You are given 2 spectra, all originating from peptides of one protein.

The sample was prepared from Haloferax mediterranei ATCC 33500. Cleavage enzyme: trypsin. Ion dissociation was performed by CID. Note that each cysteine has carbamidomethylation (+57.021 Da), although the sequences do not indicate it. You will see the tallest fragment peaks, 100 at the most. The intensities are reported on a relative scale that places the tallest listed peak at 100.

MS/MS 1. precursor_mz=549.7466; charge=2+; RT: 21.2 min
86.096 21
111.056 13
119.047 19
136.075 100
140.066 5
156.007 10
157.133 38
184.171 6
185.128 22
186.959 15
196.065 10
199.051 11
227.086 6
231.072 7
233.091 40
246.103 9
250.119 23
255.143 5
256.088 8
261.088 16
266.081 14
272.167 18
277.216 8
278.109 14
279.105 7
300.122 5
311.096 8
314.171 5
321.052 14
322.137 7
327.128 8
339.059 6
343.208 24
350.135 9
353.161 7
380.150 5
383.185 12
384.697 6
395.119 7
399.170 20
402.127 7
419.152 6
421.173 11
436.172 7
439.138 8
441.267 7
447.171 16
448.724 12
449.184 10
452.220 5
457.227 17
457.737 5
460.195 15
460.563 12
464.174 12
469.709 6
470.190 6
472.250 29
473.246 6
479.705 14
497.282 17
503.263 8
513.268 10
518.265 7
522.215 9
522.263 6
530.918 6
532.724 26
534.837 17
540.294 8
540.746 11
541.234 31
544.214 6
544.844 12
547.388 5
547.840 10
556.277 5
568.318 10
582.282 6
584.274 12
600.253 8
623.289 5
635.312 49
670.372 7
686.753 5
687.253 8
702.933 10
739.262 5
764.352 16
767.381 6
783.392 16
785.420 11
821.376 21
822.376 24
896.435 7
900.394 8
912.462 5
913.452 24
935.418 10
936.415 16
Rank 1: YNGEYEAPR
Match confidence: near certain
Annotated peaks: Imm-Y 136.075, a2 250.119, y2-NH3 255.143, b2-NH3 261.088, y2 272.167, b2 278.109, y3 343.208, int. GEY 350.135, b4 464.174, y4 472.250, p-NH3++ 541.234, y5 635.312, b6-NH3 739.262, y6 764.352, y7 821.376, y8 935.418

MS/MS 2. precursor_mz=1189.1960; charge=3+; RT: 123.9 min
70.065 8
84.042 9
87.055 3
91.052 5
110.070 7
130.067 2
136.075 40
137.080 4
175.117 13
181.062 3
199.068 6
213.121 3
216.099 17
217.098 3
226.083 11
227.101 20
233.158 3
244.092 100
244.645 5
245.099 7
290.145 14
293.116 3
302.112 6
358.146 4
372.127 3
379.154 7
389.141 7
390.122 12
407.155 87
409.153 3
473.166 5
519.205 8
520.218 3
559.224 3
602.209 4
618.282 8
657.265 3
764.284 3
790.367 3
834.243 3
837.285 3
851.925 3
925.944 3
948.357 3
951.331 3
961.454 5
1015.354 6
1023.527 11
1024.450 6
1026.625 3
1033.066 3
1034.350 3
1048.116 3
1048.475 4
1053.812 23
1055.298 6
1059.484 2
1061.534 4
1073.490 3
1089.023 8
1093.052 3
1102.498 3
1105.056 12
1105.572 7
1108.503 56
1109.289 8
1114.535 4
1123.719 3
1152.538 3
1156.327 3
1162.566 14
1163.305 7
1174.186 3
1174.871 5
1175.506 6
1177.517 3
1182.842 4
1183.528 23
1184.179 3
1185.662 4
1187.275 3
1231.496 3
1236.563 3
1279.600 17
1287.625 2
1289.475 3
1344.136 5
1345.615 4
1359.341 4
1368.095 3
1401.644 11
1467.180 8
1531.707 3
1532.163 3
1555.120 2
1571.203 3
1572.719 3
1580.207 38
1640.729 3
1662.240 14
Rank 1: NEYPEMDESFDYPVFHYTQLVETLVNDDR
Match confidence: near certain
Annotated peaks: Imm-P 70.065, a1 87.055, Imm-H 110.070, Imm-Y 136.075, Imm-Y isotope 137.080, y1 175.117, a2 216.099, b2-H2O 226.083, int. PE 227.101, b2 244.092, y2 290.145, a3 379.154, b3-H2O 389.141, b3-NH3 390.122, b3 407.155, int. PEMD 473.166, int. EYPE 519.205, int. PEMDE 602.209, y5 618.282, b6 764.284, y14++ 851.925, y8 961.454, y17++ 1023.527, y26+++ 1053.812, y18++ 1105.056, y19++ 1162.566, p-NH3+++ 1183.528, y21++ 1279.600, y22++ 1344.136, y23++ 1401.644, y24++ 1467.180, y25++ 1531.707, y26-H2O++ 1571.203, b26-NH3++ 1572.719, y26++ 1580.207

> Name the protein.
4Fe-4S dicluster domain-containing protein (hdrD, I3R150).

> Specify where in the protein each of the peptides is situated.
NEYPEMDESFDYPVFHYTQLVETLVNDDR (529-557), YNGEYEAPR (581-589).

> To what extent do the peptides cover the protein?
The covered part amounts to 38 of 704 residues (5%).